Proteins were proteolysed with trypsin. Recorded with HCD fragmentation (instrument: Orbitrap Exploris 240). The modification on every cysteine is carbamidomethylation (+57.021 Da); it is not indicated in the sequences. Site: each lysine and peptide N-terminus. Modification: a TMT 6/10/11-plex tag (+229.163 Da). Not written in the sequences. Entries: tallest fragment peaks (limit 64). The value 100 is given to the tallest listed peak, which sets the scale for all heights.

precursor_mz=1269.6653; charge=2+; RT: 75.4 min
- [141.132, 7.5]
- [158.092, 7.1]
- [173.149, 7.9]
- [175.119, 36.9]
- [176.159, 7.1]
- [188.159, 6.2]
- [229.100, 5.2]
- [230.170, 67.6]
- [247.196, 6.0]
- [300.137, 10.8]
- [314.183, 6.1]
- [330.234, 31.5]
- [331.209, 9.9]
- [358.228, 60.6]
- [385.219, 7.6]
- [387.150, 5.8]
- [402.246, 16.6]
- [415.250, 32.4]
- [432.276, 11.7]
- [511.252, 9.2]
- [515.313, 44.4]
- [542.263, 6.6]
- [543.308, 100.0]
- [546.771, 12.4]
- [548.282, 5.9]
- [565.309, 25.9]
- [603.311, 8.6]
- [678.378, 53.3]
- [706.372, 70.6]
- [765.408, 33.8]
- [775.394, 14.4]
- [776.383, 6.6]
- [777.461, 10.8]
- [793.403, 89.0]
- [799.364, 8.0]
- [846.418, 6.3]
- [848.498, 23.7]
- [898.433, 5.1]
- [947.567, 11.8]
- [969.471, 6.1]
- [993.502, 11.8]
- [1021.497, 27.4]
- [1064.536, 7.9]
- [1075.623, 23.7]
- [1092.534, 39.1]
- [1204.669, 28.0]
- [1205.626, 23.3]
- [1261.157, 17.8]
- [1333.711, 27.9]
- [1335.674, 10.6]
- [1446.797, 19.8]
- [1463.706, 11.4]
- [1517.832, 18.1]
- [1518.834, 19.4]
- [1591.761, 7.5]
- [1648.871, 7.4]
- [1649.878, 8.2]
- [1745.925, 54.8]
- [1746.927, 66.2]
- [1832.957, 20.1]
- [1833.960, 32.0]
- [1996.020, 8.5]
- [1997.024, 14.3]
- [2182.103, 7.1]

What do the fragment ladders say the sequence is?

Given a precursor m/z of 1269.6653 and a charge of 2+, the neutral mass equals 2537.316 Da.

We read the y series from the C-terminus, starting from water plus a proton (19.018):
y1 175.119: +156.101 = R
y ion 331.209: +156.090 = a gap that fits R, or G + V (order open)
y ion 402.246: +71.037 = A
y ion 565.309: +163.063 = Y
y ion 777.461: +212.152 = a gap that fits L/I + V (order open)
y ion 848.498: +71.037 = A
y ion 947.567: +99.069 = V
y ion 1075.623: +128.056 = Q
y ion 1204.669: +129.046 = E
y ion 1333.711: +129.042 = E
y ion 1446.797: +113.086 = L/I
y ion 1517.832: +71.035 = A
y ion 1648.871: +131.039 = M
y ion 1745.925: +97.054 = P
y ion 1832.957: +87.032 = S
y ion 1996.020: +163.063 = Y
Gap between the last y ion and the whole peptide (MH+): 542.30 = a gap, left open

Reading the b ions from the N-terminus, with a proton (1.007) as the start:
b1 358.228: +357.221 = Q with the terminal +229.16
b2 415.250: +57.022 = G
b3 543.308: +128.058 = Q
b4 706.372: +163.064 = Y
b5 793.403: +87.031 = S
b7 1021.497: +228.094 = a gap that fits D + L/I, or E + V, or M + P, or N + N (order open)
b8 1092.534: +71.037 = A
b9 1205.626: +113.092 = L/I
b11 1463.706: +258.080 = a gap consistent with E + E
b12 1591.761: +128.055 = Q

That gives QGQYSPMALEEQVA[212.152]YA[156.090]R; these steps do not settle the rest. Any L could be I.

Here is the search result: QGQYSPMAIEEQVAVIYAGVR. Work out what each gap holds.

212.152: VI, 212.152 by calculation
156.090: GV, 156.090 by calculation
Peptide mass: 2537.315 Da (calculated).

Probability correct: 0.99
Assignments: 543.308 is b(3); 793.403 is b(5); 706.372 is b(4); 230.170 is cleaved tag; 1746.927 is y(16) iso1; 358.228 is b(1); 1745.925 is y(16); 678.378 is a(4); 515.313 is a(3); 1092.534 is b(8); 175.119 is y(1); 765.408 is a(5); 415.250 is b(2); 1833.960 is y(17) iso1; 330.234 is a(1); 1204.669 is y(11); 1333.711 is y(12); 1021.497 is b(7); 565.309 is y(5); 1075.623 is y(10); 848.498 is y(8); 1205.626 is b(9); 1832.957 is y(17); 1446.797 is y(13); 1518.834 is y(14) iso1; 1517.832 is y(14); 1261.157 is precursor-NH3^2; 402.246 is y(4); 775.394 is b(5)-H2O; 1997.024 is y(18) iso1; 993.502 is a(7); 947.567 is y(9); 1463.706 is b(11); 777.461 is y(7); 300.137 is internal-PMA; 331.209 is y(3); 1996.020 is y(18); 1649.878 is y(15) iso1; 1064.536 is a(8); 385.219 is y(4)-NH3; 1591.761 is b(12); 1648.871 is y(15); 158.092 is y(1)-NH3; 542.263 is internal-PMAIE; 776.383 is b(5)-NH3; 314.183 is y(3)-NH3; 548.282 is y(5)-NH3; 387.150 is internal-EEQ; 229.100 is internal-PM